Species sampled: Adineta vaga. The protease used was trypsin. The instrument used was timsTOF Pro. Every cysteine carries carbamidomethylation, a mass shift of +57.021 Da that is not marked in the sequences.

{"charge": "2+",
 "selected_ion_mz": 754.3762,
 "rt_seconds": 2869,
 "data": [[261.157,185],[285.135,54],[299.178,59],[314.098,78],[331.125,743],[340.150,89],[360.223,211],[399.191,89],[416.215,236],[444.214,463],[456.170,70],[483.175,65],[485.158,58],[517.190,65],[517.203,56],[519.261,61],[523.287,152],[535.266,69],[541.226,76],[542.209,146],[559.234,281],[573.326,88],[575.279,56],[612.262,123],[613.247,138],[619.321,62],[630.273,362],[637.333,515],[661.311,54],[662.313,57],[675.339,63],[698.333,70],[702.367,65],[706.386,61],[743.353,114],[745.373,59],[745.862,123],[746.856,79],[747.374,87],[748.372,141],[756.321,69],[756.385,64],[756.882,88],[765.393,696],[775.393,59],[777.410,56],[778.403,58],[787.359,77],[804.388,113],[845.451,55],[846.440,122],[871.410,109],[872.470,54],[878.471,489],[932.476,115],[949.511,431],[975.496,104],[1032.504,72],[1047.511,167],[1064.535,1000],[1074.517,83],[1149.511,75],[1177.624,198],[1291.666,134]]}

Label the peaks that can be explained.
y2 at 261.157, y3 at 360.223, y4 at 523.287, y5 at 637.333, y6 at 765.393, y7 at 878.471, y8 at 949.511, y9 at 1064.535, y10 at 1177.624, y11 at 1291.666, b3 at 331.125, b4 at 444.214, b5 at 559.234, b6 at 630.273, b7 at 743.353, b8 at 871.410, y6-NH3 at 748.372, y8-NH3 at 932.476, y9-NH3 at 1047.511, b3-NH3 at 314.098, b5-H2O at 541.226, b5-NH3 at 542.209, b6-H2O at 612.262, b6-NH3 at 613.247, a4 at 416.215, parent-H2O^2+ at 745.373, parent-NH3^2+ at 745.862

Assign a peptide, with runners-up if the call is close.
SENIDALQNYVNK 0.99